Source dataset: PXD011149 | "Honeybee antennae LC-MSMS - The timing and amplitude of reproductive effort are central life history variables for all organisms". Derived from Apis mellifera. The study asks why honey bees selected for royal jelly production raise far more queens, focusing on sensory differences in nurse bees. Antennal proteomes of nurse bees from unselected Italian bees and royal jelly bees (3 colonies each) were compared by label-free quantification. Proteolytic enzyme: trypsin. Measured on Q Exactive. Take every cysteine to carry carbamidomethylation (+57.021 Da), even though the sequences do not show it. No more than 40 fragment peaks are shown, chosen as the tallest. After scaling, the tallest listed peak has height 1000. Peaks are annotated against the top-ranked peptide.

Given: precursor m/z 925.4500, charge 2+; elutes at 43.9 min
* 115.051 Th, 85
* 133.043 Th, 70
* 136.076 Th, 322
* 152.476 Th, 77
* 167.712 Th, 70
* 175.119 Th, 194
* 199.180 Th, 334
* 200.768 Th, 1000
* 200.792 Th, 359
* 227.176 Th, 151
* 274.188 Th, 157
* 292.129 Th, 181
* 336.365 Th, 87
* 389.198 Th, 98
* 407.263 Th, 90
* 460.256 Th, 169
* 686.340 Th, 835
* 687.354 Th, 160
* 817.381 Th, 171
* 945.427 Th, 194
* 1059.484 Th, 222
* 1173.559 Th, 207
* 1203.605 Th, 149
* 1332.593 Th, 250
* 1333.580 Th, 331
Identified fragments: 133.043 immonium C(cam) | 136.076 immonium Y | 175.119 y_1 | 199.180 a_2 | 227.176 b_2 | 274.188 y_2 | 292.129 internal-YQ | 460.256 y_4 | 686.340 y_6 | 817.381 y_7 | 945.427 y_8 | 1059.484 y_9 | 1332.593 y_11
Peptide candidates:
1) IIYQCLNQMPEGEVR (0.99)
PTMs: only the fixed ones; Calculated monoisotopic mass: 1848.8862 Da; Matched intensity: 54%; Bonds covered: 9 of 14; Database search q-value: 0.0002; Protein's organism: Apis mellifera; Measured neutral mass: 1848.885 Da; Order not shown by the fragments: Y3-Q4, C5-L6, P10-E11, G12-E13